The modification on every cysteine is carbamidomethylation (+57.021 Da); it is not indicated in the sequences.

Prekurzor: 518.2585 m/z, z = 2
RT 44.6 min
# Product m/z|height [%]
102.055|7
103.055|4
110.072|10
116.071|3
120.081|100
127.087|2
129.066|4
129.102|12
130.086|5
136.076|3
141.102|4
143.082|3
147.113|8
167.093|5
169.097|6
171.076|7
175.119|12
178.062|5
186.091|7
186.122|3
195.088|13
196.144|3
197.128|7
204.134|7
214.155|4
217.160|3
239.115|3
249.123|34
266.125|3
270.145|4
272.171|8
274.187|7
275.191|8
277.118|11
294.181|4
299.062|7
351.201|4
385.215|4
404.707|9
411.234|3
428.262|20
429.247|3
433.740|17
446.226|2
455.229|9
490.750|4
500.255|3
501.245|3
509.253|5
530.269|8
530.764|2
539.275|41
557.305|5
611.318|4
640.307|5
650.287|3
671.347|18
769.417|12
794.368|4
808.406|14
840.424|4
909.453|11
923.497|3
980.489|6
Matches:
  GHASAPYFGK picked at isotope +1 (80%)
Fragment matches: 120.08 immonium F, 195.09 b2, 129.10 y1-H2O, 110.07 immonium H, 147.11 y1, 204.13 y2, 167.09 a2, 130.09 y1-NH3, 611.32 y5, 351.20 y3, 840.42 y8, 136.08 immonium Y, 266.13 b3, 186.12 y2-H2O
Another precursor seems to contribute: FESDPATHNEPGVR/3 at m/z 519.24, with 175.12 y1, 274.19 y2, 277.12 b2, 428.26 y4, 557.31 y5, 671.35 y6, 808.41 y7, 909.45 y8, 980.49 y9

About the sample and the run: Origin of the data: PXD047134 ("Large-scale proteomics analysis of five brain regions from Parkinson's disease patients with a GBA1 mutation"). Organism of origin: Homo sapiens. Digestion protease: trypsin. Acquired on Q Exactive HF with HCD.